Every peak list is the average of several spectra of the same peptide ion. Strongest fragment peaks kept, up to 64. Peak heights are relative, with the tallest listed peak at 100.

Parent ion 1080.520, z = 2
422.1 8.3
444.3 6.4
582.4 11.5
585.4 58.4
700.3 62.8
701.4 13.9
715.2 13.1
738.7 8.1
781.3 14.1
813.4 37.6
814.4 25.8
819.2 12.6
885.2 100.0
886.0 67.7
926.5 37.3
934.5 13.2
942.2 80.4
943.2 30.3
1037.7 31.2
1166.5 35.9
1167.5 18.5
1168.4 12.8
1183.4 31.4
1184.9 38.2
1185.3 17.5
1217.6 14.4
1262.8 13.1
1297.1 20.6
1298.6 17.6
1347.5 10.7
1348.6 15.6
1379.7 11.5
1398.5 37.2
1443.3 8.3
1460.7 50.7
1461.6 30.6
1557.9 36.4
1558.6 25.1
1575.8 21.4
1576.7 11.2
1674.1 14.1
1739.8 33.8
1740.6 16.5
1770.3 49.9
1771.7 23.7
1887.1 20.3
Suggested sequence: YNLPDC[Carbamidomethyl]TLQELIDYFQK
Confidence: confident, 99%
Chemical formula: C98H146N22O31S
Calculated monoisotopic mass: 2159.0245 Da
Source protein: Ubiquitin-activating enzyme E1 1 (ptr3, O94609)
Location: 920-936
Species: Schizosaccharomyces pombe
Order taken from the database: Y1-N2, L3-D5, C6-L8, Q9-E10, F15-K17
Peak assignments: 422.1 y3, 585.4 y4, 700.3 y5, 813.4 y6, 926.5 y7, 1183.4 y9, 1557.9 y12, 942.2 y15 2+, 1347.5 b11, 1460.7 b12, 1575.8 b13, 1379.7 y11-H2O, 1217.6 b10-NH3, 1558.6 b13-NH3, 701.4 y5 isotope, 1461.6 b12 isotope, 1576.7 b13 isotope

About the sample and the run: This one is from Schizosaccharomyces pombe. Fragmentation | CID. Fragment tolerance: 0.5 m/z.